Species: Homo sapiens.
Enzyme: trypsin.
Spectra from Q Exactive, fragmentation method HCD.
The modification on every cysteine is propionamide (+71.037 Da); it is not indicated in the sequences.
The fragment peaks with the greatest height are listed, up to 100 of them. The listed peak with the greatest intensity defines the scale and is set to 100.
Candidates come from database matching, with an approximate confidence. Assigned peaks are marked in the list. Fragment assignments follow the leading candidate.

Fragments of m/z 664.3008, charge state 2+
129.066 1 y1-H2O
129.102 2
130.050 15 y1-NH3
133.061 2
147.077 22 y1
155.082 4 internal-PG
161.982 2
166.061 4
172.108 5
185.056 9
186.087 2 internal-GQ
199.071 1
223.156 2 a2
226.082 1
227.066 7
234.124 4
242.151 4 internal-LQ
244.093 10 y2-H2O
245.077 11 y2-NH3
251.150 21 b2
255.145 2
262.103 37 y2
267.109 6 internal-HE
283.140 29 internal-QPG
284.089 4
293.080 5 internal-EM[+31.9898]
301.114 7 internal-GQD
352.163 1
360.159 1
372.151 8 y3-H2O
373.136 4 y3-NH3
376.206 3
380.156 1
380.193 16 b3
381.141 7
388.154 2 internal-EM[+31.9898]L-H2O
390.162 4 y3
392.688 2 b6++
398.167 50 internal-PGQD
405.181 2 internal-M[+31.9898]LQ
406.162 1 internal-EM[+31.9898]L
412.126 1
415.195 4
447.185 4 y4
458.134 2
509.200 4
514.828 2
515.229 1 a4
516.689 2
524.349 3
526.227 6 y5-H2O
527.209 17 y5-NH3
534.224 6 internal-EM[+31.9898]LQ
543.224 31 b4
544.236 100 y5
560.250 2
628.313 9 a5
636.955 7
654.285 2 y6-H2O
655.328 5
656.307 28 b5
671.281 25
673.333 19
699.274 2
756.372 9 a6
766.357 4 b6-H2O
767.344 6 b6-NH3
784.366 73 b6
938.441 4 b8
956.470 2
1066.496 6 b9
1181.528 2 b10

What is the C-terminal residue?
Q = glutamine.

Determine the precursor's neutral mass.
1326.587 Da, the result of (m/z minus 1.00728) times 2.

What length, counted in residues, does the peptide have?
A total of 11 residues.

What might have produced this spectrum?
  IHEM[+31.9898]LQPGQDQ 0.90

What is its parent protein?
Apolipoprotein L2 (APOL2, Q9BQE5), residues 327 to 337.